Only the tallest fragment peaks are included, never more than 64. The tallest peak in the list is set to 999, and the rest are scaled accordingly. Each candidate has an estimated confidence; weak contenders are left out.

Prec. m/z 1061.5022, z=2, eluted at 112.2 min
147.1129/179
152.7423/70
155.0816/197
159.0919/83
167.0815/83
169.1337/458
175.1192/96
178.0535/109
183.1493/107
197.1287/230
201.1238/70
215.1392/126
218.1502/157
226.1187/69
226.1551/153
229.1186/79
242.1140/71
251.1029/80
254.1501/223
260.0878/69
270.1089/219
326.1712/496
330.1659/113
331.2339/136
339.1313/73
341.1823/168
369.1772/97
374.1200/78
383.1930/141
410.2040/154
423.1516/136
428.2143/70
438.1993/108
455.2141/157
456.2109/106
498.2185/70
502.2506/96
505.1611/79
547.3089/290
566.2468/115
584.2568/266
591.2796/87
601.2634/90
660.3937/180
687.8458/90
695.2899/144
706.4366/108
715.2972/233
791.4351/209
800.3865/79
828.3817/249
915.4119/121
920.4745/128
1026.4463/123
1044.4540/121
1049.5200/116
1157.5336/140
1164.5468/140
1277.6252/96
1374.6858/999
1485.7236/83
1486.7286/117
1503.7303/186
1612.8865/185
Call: YSDGPVEPLDEEMLSELAK - 0.99
Monoisotopic mass: 2120.9824 Da
Precursor error: +3.5 ppm
Bond coverage: 14 of 18
Order taken from the database: Y1-S2, D3-G4, P5-V6, S15-E16
Assigned peaks: 147.1129 -> y(1)+, 201.1238 -> y(2)-NH3+, 218.1502 -> y(2)+, 251.1029 -> b(2)+, 254.1501 -> int. GPV, 260.0878 -> int. SDG, 270.1089 -> int. DGP, 326.1712 -> int. PVE, 330.1659 -> int. LSE, 331.2339 -> y(3)+, 369.1772 -> int. DGPV, 374.1200 -> int. DEE, 383.1930 -> int. GPVE, 423.1516 -> b(4)+, 455.2141 -> int. EPLD, 505.1611 -> int. DEEM, 547.3089 -> y(5)+, 584.2568 -> int. PLDEE, 601.2634 -> b(6)-H2O+, 660.3937 -> y(6)+, 687.8458 -> y(12)++, 715.2972 -> int. PLDEEM, 791.4351 -> y(7)+, 920.4745 -> y(8)+, 1049.5200 -> y(9)+, 1164.5468 -> y(10)+, 1277.6252 -> y(11)+, 1374.6858 -> y(12)+, 1485.7236 -> y(13)-H2O+, 1486.7286 -> y(13)-H2O+ iso1, 1503.7303 -> y(13)+

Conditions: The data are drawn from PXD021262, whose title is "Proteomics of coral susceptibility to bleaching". Sample details: organism: Montipora capitata; material: coral tissue and skeletal matrix. Peptides were generated by digestion with trypsin. These are HCD spectra acquired on Q Exactive.